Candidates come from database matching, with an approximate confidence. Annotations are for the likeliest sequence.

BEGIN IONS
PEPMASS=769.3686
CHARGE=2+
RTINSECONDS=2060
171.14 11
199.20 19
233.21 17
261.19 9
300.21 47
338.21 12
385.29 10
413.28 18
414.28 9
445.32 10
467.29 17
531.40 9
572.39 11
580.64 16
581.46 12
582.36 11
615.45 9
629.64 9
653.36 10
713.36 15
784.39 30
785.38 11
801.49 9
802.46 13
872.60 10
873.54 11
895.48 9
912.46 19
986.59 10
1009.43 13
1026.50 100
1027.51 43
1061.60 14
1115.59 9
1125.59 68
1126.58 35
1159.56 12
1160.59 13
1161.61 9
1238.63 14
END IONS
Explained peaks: y2 +YR = 338.21; y3 +E = 467.29; y5 +MD = 713.36; y6 +A = 784.39; y7 +Q = 912.46; y8 +N = 1026.50; y9 +V = 1125.59; y10 +L = 1238.63; b3 +ADL = 300.21; b4 +L = 413.28; y7-NH3 = 895.48; y8-NH3 = 1009.43; a4 = 385.29; y6+i = 785.38; y8+i = 1027.51; y9+i = 1126.58
ID: ADLLVNQAMDEYR - 0.99
Modified residues: none
Molecular formula: C65H104N18O23S
Matched intensity: 63%
Order taken from the database: A1-L3, M9-D10, Y12-R13

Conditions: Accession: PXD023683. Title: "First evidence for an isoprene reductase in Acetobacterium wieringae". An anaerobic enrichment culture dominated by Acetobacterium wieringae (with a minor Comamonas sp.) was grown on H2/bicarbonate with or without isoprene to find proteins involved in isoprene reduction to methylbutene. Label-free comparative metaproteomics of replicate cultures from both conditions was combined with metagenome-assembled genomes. Conditions of this sample: organism: enrichment culture (Acetobacterium wieringae and Comamonas sp.); material: cells; medium: H2/bicarbonate minimal medium; treatment: no isoprene; time: 10 days. The enzyme used for digestion was trypsin. The spectra come from Orbitrap Fusion Lumos, and fragmentation was by HCD. Fragments were measured at unit resolution, so match them within 0.5 m/z.